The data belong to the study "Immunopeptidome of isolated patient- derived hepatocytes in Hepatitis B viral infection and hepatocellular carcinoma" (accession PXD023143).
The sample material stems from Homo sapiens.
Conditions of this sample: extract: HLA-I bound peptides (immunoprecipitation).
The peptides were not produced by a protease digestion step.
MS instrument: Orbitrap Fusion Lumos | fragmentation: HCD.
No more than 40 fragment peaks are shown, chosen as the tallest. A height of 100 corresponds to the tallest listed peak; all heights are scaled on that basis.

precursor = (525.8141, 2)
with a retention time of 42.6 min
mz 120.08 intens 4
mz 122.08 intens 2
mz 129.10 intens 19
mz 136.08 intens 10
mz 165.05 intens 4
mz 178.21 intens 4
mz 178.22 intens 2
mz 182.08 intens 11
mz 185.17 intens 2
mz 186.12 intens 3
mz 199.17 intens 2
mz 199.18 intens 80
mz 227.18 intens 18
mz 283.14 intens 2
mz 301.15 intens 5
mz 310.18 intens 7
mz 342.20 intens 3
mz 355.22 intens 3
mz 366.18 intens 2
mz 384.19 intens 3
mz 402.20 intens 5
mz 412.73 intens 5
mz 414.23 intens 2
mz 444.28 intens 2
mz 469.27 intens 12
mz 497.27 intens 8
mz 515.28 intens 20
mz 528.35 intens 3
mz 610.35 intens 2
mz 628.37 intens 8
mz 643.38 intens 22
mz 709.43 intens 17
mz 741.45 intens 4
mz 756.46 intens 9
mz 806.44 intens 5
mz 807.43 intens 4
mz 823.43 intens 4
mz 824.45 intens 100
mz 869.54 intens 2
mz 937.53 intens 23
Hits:
* IIDGKTLKY, probability 99%
Modified residues: none
Molecular formula: C49H83N11O14
Precursor error: +1.5 ppm
Explained intensity: 74%
Bonds covered: 6 of 8
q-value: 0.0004
Species: Homo sapiens
Labelled peaks:
136.08,immonium Y
182.08,y1
186.12,int GK
199.18,a2
227.18,b2
301.15,int DGK
310.18,y2
342.20,b3
355.22,y6++
402.20,int DGKT
412.73,y7++
414.23,int IDGK
469.27,y8++
610.35,b6-H2O
628.37,b6
709.43,y6
741.45,b7
806.44,y7-H2O
807.43,y7-NH3
824.45,y7
869.54,b8
937.53,y8